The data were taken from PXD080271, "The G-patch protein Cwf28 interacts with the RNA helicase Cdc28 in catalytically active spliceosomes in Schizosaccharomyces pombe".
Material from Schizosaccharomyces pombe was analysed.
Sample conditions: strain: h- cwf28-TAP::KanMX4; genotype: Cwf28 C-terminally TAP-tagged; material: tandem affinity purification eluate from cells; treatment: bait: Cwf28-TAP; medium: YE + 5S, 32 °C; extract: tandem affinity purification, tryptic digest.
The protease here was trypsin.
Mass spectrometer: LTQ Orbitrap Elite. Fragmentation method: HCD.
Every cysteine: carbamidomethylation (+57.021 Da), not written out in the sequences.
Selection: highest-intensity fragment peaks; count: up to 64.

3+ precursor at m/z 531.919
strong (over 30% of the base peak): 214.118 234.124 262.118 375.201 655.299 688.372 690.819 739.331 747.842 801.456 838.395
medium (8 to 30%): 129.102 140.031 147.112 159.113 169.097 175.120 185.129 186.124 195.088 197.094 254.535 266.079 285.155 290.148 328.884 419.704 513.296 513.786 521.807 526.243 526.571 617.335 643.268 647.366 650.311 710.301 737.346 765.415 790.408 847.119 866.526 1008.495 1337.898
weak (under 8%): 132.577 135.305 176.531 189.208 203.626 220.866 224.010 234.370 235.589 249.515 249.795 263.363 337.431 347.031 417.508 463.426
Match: VNAGDEGITSEDMKK (prob. 99%)
Calculated mass: 1592.7352 Da | Explained intensity: 42% | Observed mass: 1592.735 Da | Order taken from the database: G4-E6, E11-D12, M13-K14
Peak annotations:
* 129.102 = y1-H2O
* 147.112 = y1
* 186.124 = a2
* 197.094 = b2-NH3
* 203.626 = y3++
* 214.118 = b2
* 285.155 = b3
* 419.704 = y7++
* 526.243 = prec-NH3+++
* 643.268 = b7
* 650.311 = y5
* 655.299 = y12++
* 690.819 = y13++
* 737.346 = y6
* 739.331 = b8-NH3
* 747.842 = y14++
* 838.395 = y7
* 1008.495 = y9